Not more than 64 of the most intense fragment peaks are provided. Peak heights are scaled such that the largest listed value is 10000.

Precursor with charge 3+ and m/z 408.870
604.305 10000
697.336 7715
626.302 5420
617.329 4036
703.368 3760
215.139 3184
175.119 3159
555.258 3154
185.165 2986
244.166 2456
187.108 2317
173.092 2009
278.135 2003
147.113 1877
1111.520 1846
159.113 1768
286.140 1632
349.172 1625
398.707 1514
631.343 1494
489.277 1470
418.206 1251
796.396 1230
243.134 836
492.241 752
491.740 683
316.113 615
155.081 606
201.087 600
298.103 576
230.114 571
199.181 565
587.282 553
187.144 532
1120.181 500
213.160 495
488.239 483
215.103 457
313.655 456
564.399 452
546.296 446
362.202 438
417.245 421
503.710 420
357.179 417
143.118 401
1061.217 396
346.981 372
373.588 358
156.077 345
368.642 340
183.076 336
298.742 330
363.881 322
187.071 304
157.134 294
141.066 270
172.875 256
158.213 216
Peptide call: LEADVAAHQDR, 99%
Modified residues: none
Formula: C50H81N17O19
Calculated monoisotopic mass: 1223.5895 Da
Bonds covered: 8 of 10
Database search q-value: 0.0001
Source protein: Spectrin alpha chain, non-erythrocytic 1 (SPTAN1, Q13813)
Protein positions: 723-733
Observed mass: 1223.588 Da
Order not fixed by the main ion series: A3-D4, Q9-D10
Marked peaks: 175.119 is y1 +R | 418.206 is y3 +QD | 278.135 is y4++ +H | 626.302 is y5 +A | 313.655 is y5++ | 697.336 is y6 +A | 349.172 is y6++ | 398.707 is y7++ +V | 491.740 is y9++ +AD | 1111.520 is y10 +E | 243.134 is b2 +LE | 215.139 is a2 | 173.092 is internal EA-CO | 183.076 is internal EA-H2O | 187.071 is internal AD | 187.108 is internal DV-CO | 201.087 is internal EA | 215.103 is internal DV | 286.140 is internal ADV | 298.103 is internal EAD-H2O | 316.113 is internal EAD | 357.179 is internal ADVA | 492.241 is y9++ M+1

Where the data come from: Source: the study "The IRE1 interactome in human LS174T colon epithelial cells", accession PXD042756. The analysed material came from Homo sapiens. Recorded for this sample: strain: LS174T; material: colon epithelial cell line. The digestion used trypsin. Instrument: Q Exactive. Where isotope peaks gave a fragment's charge, it was converted to its singly charged m/z.